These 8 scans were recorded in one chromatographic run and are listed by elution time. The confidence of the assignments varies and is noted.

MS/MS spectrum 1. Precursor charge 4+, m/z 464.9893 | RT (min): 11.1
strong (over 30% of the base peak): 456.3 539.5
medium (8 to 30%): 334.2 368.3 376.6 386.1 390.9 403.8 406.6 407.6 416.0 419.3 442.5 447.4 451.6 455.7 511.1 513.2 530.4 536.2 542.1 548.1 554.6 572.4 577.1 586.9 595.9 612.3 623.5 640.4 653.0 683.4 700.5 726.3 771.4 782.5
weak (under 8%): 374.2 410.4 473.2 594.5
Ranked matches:
1. SKEHANIGTIGHVDH[+57.0215]GK - toss-up
2. SKEHANIGTIGHVD[+57.0215]HGK - long shot
Too few site-determining ions to place the modification firmly.
Peak annotations (best match): 334.2 (b6++) | 390.9 (b7++) | 419.3 (b8++) | 513.2 (y4+) | 536.2 (b5-NH3+) | 539.5 (y10++) | 595.9 (y11++) | 612.3 (y5+) | 623.5 (b12++) | 653.0 (y12++)

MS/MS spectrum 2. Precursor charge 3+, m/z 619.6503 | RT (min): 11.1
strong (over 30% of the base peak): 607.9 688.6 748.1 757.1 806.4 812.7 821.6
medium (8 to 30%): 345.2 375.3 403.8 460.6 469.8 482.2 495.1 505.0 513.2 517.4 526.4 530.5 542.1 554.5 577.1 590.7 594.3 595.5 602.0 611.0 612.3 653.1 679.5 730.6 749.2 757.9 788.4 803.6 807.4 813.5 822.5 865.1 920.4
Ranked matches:
1. SKEHANIGTIGHVDH[+57.0215]GK - toss-up
2. SKEHANIGTIGHVD[+57.0215]HGK - long shot
Too few site-determining ions to place the modification firmly.
Peak annotations (best match): 345.2 (b3+) | 375.3 (y6++) | 403.8 (y7++) | 469.8 (b9++) | 482.2 (b4+) | 513.2 (y4+) | 517.4 (b10-H2O++) | 526.4 (b10++) | 594.3 (y5-H2O+) | 612.3 (y5+) | 653.1 (y12++) | 688.6 (y13++) | 730.6 (b14++) | 748.1 (y14-H2O++) | 757.1 (y14++) | 788.4 (y7-H2O+) | 806.4 (y7+) | 807.4 (y7+ M+1) | 821.6 (y15++)

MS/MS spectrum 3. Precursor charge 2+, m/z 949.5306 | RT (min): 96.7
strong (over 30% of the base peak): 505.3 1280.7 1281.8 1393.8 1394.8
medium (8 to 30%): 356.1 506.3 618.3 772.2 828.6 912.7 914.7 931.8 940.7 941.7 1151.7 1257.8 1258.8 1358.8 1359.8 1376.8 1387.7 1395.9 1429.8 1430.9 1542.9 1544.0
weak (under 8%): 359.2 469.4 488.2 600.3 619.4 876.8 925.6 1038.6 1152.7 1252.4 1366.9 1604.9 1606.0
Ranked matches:
1. [+57.0215]-NAIIATGSRPIEIPNFK - likely
Peak annotations: 356.1 (b3+) | 469.4 (b4+) | 488.2 (y4-NH3+) | 505.3 (y4+) | 506.3 (y4+ M+1) | 600.3 (y5-H2O+) | 618.3 (y5+) | 619.4 (y5+ M+1) | 772.2 (y14++) | 828.6 (y15++) | 876.8 (b16++) | 940.7 (precursor-H2O++) | 1038.6 (b10+) | 1151.7 (b11+) | 1152.7 (b11+ M+1) | 1257.8 (y11+) | 1258.8 (y11+ M+1) | 1280.7 (b12+) | 1281.8 (b12+ M+1) | 1358.8 (y12+) | 1359.8 (y12+ M+1) | 1376.8 (b13-NH3+) | 1393.8 (b13+) | 1394.8 (b13+ M+1) | 1429.8 (y13+) | 1430.9 (y13+ M+1) | 1542.9 (y14+) | 1544.0 (y14+ M+1) | 1604.9 (b15+) | 1606.0 (b15+ M+1)

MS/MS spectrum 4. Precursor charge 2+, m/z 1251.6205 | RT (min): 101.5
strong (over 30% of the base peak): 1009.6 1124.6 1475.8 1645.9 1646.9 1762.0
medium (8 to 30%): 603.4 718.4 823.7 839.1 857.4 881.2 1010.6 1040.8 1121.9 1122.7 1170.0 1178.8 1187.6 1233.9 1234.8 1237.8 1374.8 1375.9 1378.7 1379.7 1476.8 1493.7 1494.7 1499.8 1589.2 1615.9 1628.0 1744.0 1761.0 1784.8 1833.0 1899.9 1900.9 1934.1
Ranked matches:
1. VC[+57.0215]YFTAN[+0.9840]GITHIDYKDTELLK - near certain
Mass error: +4.6 ppm
Intensity explained: 80%
Protein match: Small ribosomal subunit protein bS18 (rpsR, A6QE49)
Peak annotations: 603.4 (y5+) | 718.4 (y6+) | 823.7 (y14++) | 857.4 (b7+) | 881.2 (y15++) | 1009.6 (y8+) | 1010.6 (y8+ M+1) | 1040.8 (y18++) | 1124.6 (y9+) | 1178.8 (b20++) | 1237.8 (y10+) | 1374.8 (y11+) | 1375.9 (y11+ M+1) | 1378.7 (b12+) | 1379.7 (b12+ M+1) | 1475.8 (y12+) | 1476.8 (y12+ M+1) | 1493.7 (b13+) | 1494.7 (b13+ M+1) | 1645.9 (y14+) | 1646.9 (y14+ M+1) | 1744.0 (y15-NH3+) | 1761.0 (y15+) | 1762.0 (y15+ M+1) | 1784.8 (b15+) | 1899.9 (b16+) | 1900.9 (b16+ M+1)

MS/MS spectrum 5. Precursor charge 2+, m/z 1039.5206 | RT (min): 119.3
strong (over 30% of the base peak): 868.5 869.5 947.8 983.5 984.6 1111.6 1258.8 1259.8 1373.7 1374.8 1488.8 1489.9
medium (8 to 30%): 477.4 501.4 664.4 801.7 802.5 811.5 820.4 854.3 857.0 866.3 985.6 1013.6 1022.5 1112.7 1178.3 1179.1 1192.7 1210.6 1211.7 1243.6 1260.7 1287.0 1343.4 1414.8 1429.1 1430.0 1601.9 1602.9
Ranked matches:
1. LAYEIN[+0.9840]DFKDGFYNIVR - near certain
Mass error: +5.3 ppm
Intensity explained: 83%
Protein match: Small ribosomal subunit protein bS6 (rpsF, A6QE47)
Peak annotations: 477.4 (b4+) | 501.4 (y4+) | 664.4 (y5+) | 801.7 (y13++) | 811.5 (y6+) | 820.4 (b7+) | 857.0 (y14-H2O++) | 868.5 (y7+) | 869.5 (y7+ M+1) | 947.8 (y15++) | 983.5 (y8+) | 984.6 (y8+ M+1) | 1111.6 (y9+) | 1112.7 (y9+ M+1) | 1210.6 (b10+) | 1211.7 (b10+ M+1) | 1258.8 (y10+) | 1259.8 (y10+ M+1) | 1373.7 (y11+) | 1374.8 (y11+ M+1) | 1414.8 (b12+) | 1488.8 (y12+) | 1489.9 (y12+ M+1) | 1601.9 (y13+) | 1602.9 (y13+ M+1)

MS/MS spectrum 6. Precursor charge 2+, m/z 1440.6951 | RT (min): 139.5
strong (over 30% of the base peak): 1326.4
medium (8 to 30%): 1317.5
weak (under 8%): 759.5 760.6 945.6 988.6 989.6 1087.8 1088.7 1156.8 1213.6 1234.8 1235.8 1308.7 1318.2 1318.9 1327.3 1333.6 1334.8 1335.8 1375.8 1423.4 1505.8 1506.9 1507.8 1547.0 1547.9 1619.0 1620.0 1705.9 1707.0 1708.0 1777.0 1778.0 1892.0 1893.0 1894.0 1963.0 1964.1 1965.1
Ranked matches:
1. NDPELGKYWASLGDVFVNDAFGTAHR isolated at M+1 - likely
2. NDPELGKYWASLGDVFVN[+0.9840]DAFGTAHR - long shot
The 1 Da shift has two readings: isotope or deamidation.
Protein match: Phosphoglycerate kinase (pgk, A6QF82)
Peak annotations (best match): 759.5 (y7+) | 988.6 (y9+) | 1087.8 (y10+) | 1088.7 (y10+ M+1) | 1234.8 (y11+) | 1333.6 (y12+) | 1505.8 (y14+) | 1547.0 (b14+) | 1547.9 (b14+ M+1) | 1619.0 (y15+) | 1620.0 (y15+ M+1) | 1705.9 (y16+) | 1777.0 (y17+) | 1892.0 (b17+)

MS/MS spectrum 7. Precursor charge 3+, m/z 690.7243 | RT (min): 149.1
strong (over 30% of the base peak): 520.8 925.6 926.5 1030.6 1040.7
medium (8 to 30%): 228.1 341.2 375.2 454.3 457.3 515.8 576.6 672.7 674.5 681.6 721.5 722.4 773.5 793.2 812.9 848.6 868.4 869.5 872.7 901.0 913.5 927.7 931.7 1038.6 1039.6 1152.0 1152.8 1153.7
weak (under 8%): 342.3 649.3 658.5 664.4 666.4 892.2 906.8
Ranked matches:
1. [+57.0215]-VILQDFTGVPAVVDLASLR - long shot
Peak annotations: 375.2 (y3+) | 515.8 (b9++) | 520.8 (y10++) | 674.5 (y6+) | 773.5 (y7+ or b6+) | 812.9 (b15++) | 848.6 (b16++) | 872.7 (y8+) | 901.0 (y17++) | 913.5 (b8-H2O+) | 931.7 (b8+) | 1030.6 (b9+) | 1040.7 (y10+)

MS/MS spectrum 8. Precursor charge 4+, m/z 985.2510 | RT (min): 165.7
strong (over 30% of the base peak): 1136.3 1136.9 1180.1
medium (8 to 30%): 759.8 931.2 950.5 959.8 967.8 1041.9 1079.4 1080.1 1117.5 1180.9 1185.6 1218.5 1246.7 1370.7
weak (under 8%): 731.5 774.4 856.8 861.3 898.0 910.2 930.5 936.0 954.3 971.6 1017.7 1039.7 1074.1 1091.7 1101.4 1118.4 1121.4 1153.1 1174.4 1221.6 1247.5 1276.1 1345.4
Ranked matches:
1. LSSIMGLNATFIFTHDSIAVGEDGPTHEPIEQLAGLR isolated at M+1 - toss-up
2. LSSIMGLNATFIFTHDSIAVGEDGPTHEPIEQ[+0.9840]LAGLR - long shot
The 1 Da shift has two readings: isotope or deamidation.
Peak annotations (best match): 950.5 (y18-H2O++) | 959.8 (y18++) | 1079.4 (y30+++ or b21-H2O++) | 1136.3 (y32+++) | 1136.9 (b32+++) | 1246.7 (y35+++) | 1345.4 (y25++)

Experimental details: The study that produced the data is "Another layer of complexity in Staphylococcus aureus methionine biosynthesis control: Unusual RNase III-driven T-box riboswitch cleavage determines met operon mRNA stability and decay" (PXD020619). The biological material was derived from Staphylococcus aureus subsp. aureus str. Newman. The sample: strain: Newman; material: cells; medium: chemically defined medium without methionine; treatment: methionine addition after methionine deprivation; dose: 10 mM methionine; time: 240 min after methionine addition; method: Orbitrap Elite, label-free. The digesting enzyme was trypsin. For these spectra the fragmentation method was CID. MS2 resolution: low (0.5 m/z tolerance).